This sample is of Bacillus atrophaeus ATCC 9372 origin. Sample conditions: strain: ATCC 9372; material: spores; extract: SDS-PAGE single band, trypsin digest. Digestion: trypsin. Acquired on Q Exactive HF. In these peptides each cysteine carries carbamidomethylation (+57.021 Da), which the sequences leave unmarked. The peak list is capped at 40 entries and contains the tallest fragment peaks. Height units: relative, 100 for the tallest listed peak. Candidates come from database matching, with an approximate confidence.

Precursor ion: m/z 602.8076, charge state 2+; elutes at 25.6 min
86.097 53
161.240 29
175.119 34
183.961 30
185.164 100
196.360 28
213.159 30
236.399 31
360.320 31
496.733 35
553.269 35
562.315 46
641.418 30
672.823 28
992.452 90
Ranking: {"VLDAEDHHIR": "90%"}
Chemical formula: C51H81N17O17; Calculated mass: 1203.5996 Da; Cleavages seen: 4 of 9; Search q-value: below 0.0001; Species: Bacillus atrophaeus; Measured neutral mass: 1203.601 Da
Fragment matches: immonium L/I 86.097; y(1) 175.119; a(2) 185.164; b(2) 213.159; y(8) 2+ 496.733; y(9) 2+ 553.269; y(4) 562.315; y(8) 992.452